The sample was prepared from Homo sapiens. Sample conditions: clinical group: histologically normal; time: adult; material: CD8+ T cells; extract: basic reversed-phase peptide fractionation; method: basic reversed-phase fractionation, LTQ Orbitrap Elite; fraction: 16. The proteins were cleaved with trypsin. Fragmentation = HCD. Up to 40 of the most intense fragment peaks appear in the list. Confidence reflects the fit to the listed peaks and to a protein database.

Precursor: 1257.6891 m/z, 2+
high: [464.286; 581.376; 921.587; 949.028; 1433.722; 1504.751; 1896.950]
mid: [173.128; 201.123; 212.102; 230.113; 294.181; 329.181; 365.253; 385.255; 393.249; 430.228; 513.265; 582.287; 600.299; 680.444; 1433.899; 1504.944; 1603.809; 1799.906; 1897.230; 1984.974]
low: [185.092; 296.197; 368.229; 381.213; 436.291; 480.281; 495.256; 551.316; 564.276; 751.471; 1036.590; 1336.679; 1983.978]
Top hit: SLQTTSPPVVAPGNEN(deam)GLAVPVPLR (0.85)
Modifications: deamidation on N16; Formula: C111H184N30O36; Calculated mass: 2513.3490 Da; Backbone bonds with an ion: 8 of 24; From protein: Serine/threonine-protein kinase 10 (STK10, O94804); Residues the ladder does not order: S1-L2, T5-S6, P7-N16, G17-A19, P21-V22, P23-R25
Explained peaks: 173.128 a2 | 201.123 b2 | 294.181 internal-PPV | 296.197 internal-PVV | 329.181 b3 | 368.229 y3-NH3 | 381.213 internal-SPPV | 385.255 y3 | 393.249 internal-PPVV | 430.228 b4 | 464.286 internal-PPVVA | 513.265 b5-H2O | 581.376 y5 | 600.299 b6-H2O | 680.444 y6 | 921.587 y9 | 949.028 y19^2